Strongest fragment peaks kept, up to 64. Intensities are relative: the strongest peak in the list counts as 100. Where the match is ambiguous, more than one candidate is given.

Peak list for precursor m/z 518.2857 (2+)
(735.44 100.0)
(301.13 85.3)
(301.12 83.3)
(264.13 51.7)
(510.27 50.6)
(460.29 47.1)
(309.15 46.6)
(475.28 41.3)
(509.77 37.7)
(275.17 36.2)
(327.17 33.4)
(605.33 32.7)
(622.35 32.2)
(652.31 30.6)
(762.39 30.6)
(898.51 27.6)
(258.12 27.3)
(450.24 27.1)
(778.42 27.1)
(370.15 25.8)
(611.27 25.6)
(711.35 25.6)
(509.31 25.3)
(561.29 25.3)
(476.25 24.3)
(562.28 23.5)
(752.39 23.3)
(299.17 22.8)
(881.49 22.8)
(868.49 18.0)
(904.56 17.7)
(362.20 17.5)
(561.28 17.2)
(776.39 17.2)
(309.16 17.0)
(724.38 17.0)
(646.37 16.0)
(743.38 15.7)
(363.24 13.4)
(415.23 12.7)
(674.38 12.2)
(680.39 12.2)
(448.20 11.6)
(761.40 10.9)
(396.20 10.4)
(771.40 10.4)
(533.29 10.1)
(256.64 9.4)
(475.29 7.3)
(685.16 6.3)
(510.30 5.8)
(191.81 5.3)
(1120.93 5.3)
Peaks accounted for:
y3 +SQK	362.20
y4 +I	475.28
y5 +F	622.35
y6 +I	735.44
y7 +Y	898.51
b2 +HY	301.13
b4 +IF	561.28
b5 +I	674.38
b6 +S	761.40
y5-NH3	605.33
y7-NH3	881.49
b3-H2O	396.20
b6-H2O	743.38
a4	533.29
a5	646.37
parent-NH3(2+)	509.77
ID: HYIFISQK - 0.99
Modified residues: none
Theoretical neutral mass: 1034.5549 Da
Precursor mass error: +1.9 ppm
Bonds covered: 6 of 7
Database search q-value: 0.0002
Neutral mass: 1034.557 Da
Order not fixed by the main ion series: Q7-K8

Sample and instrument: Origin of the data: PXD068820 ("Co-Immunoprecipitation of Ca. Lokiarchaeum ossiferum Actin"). The sample is from Candidatus Lokiarchaeum ossiferum. Sample details: material: formaldehyde-crosslinked cell lysate; treatment: IgG beads (control); extract: immunoprecipitation, on-bead digest. Protease: trypsin. The spectra were recorded on timsTOF HT.